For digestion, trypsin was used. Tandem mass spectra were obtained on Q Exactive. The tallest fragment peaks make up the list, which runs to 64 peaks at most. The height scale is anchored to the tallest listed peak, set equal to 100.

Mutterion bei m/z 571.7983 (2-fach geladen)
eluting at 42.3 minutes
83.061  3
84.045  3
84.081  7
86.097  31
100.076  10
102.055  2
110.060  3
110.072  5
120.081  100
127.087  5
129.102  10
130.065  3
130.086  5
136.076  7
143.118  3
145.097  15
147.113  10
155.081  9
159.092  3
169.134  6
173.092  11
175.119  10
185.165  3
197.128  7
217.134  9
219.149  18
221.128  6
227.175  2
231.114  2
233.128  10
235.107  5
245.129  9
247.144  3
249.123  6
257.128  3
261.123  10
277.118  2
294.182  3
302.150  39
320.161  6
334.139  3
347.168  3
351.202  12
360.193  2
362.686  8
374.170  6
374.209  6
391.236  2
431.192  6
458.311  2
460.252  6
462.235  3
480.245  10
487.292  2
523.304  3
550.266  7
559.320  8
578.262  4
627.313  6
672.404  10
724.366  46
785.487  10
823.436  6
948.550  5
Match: ATFVPFEGFK (near certain)
Modifications: none; Theoretical neutral mass: 1141.5808 Da; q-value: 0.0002; Precursor neutral mass: 1141.582 Da; Order not fixed by the main ion series: A1-T2
Annotated peaks: 84.045: Imm-E-H2O, 84.081: Imm-K-NH3, 102.055: Imm-E, 120.081: Imm-F, 129.102: y(1)-H2O, 130.086: y(1)-NH3, 145.097: a(2), 147.113: y(1), 155.081: b(2)-H2O, 169.134: int. VP-CO, 173.092: b(2), 197.128: int. VP, 217.134: int. PF-CO, 219.149: int. FV-CO, 221.128: int. TF-CO, 231.114: int. TF-H2O, 245.129: int. PF, 247.144: int. FV, 249.123: int. TF, 277.118: int. FE, 294.182: y(2), 302.150: b(3)-H2O, 320.161: b(3), 334.139: int. FEG, 351.202: y(3), 362.686: y(6)++, 374.170: int. PFE, 431.192: int. PFEG, 462.235: y(4)-H2O, 480.245: y(4), 578.262: int. PFEGF, 627.313: y(5), 724.366: y(6), 823.436: y(7)